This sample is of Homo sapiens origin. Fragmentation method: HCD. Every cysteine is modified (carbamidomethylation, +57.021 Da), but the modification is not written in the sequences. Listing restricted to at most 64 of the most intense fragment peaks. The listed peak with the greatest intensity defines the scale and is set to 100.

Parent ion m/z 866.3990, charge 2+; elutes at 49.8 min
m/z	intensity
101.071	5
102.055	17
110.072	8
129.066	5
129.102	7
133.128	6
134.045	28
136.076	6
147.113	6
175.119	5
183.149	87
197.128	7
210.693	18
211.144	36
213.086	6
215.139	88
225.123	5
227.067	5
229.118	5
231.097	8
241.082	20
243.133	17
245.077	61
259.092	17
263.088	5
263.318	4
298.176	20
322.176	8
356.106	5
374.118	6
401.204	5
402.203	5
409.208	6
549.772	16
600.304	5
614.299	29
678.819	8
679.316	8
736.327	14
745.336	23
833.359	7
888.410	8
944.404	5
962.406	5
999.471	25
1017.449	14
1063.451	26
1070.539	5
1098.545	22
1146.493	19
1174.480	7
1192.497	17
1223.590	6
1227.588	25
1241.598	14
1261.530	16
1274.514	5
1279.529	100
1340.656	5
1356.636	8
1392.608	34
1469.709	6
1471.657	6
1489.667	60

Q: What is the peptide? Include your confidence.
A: {"EIPLSETERGEVEED": "firm"}

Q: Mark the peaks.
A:
ion	m/z
y11	1279.529
a2	215.139
IP-CO internal	183.149
y2-H2O	245.077
y13	1489.667
IP internal	211.144
y12	1392.608
y1	134.045
y9	1063.451
y13++	745.336
EE-H2O internal	241.082
PLS internal	298.176
b2	243.133
y10	1192.497
a1	102.055
EE internal	259.092
y11-H2O	1261.530
y13-H2O++	736.327
b11	1241.598
b3-H2O	322.176
ET internal	231.097
y7	833.359
y10-H2O	1174.480
b11-H2O	1223.590
ET-H2O internal	213.086
y3-H2O	374.118
y13-H2O	1471.657
b13	1469.709
b2-H2O	225.123
y8	962.406
EV internal	229.118
b12	1340.656
y2	263.088
y8-H2O	944.404

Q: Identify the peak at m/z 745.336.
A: m/z 745.336 = y13++; the last 13 residues (PLSETERGEVEED), charge 2+.